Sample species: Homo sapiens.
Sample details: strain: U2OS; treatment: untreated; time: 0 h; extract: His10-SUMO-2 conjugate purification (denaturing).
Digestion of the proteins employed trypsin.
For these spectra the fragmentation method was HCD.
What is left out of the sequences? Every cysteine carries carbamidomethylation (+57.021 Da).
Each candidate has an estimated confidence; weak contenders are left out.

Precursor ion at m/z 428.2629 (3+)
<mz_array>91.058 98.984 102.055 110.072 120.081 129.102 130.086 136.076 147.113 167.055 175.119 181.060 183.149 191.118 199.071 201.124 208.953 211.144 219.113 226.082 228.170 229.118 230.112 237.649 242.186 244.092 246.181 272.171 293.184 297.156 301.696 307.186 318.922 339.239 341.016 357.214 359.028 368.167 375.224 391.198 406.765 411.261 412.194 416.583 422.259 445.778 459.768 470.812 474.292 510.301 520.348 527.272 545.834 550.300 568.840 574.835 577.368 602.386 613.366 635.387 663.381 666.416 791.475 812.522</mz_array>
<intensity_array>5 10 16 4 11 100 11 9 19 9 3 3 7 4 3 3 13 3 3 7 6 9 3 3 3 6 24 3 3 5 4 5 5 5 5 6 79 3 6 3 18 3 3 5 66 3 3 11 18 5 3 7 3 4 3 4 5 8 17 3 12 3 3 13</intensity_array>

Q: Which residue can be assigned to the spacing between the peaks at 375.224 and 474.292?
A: That is a gap of 99.068, so it matches valine (V) (residue mass 99.068).

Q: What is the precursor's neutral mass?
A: A neutral mass of 1281.767 Da follows from (m/z − 1.00728) × 3.

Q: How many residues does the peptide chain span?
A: Peptide length = 11 residues.

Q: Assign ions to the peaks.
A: y1 +K at 147.113, y2 +V at 246.181, y3 +E at 375.224, y4 +V at 474.292, y4^2 at 237.649, y5 +K at 602.386, y5^2 at 301.696, y7 +PI at 812.522, y7^2 at 406.765, y8^2 +K at 470.812, y9^2 +V at 520.348, y10^2 +N at 577.368, b2 +EN at 244.092, b10^2 at 568.840, y1-H2O at 129.102, y1-NH3 at 130.086, y2-H2O at 228.170, y3-H2O at 357.214, y5-NH3^2 at 293.184, b2-H2O at 226.082, b5-H2O at 550.300, b6-H2O at 663.381, b7-H2O at 791.475, b8-H2O^2 at 445.778, b9-H2O^2 at 510.301, a1 at 102.055, parent-H2O^3 at 422.259, int. PI-CO at 183.149, int. VE-CO at 201.124, int. PI at 211.144, int. VE at 229.118, int. IK at 242.186, int. KPI at 339.239, int. PIKVEV at 666.416

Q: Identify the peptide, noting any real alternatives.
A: ENVKPIKVEVK (99%)

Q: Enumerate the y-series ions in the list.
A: y1, y2, y3, y4, y5, y7, y8, y9 and y10.

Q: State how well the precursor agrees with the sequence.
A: The error is +1.0 ppm, given a calculated m/z of 428.2625.

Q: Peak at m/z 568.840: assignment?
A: Identity of m/z 568.840: b10^2 - the first 10 residues (ENVKPIKVEV), charge 2+.

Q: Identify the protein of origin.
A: Remodeling and spacing factor 1 (RSF1, Q96T23), residues 317 to 327.